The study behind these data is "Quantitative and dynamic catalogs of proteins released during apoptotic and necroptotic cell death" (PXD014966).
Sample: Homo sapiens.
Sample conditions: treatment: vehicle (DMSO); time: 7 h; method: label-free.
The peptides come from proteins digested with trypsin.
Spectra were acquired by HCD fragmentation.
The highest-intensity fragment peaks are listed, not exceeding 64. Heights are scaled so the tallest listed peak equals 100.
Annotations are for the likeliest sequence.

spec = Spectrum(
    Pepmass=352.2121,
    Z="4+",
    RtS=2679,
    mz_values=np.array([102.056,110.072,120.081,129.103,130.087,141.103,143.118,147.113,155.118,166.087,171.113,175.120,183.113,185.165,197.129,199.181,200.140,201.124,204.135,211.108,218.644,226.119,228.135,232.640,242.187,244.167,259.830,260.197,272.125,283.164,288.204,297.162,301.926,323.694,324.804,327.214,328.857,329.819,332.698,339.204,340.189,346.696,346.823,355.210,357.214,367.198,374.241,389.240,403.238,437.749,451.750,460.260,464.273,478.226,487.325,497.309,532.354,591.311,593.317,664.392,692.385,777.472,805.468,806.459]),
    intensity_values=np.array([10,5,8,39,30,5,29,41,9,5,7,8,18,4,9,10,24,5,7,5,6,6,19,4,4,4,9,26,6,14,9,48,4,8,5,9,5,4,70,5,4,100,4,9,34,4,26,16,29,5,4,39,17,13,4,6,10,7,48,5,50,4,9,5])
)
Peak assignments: y1 +K 147.113, y2 +L 260.197, y3 +N 374.241, y4 +I 487.325, y4²⁺ 244.167, b2 +GI 171.113, b3 +R 327.214, b4 +H 464.273, b4²⁺ 232.640, b5 +E 593.317, b5²⁺ 297.162, b6 +V 692.385, b6²⁺ 346.696, b7 +I 805.468, b7²⁺ 403.238, b8²⁺ +N 460.260, y1-H2O 129.103, y1-NH3 130.087, y2-H2O 242.187, y3-NH3 357.214, b8-NH3²⁺ 451.750, a2 143.118, a6 664.392, a7 777.472, internal-IN-CO 200.140, internal-IN 228.135, imm(E) 102.056, imm(H) 110.072
Assignment: GIRHEVININLK (0.99)
Modifications: none
Cleavages seen: 10 of 11
Protein match: Glutathione S-transferase omega-1 (GSTO1, P78417)
Residues: 46-57
Order taken from the database: G1-I2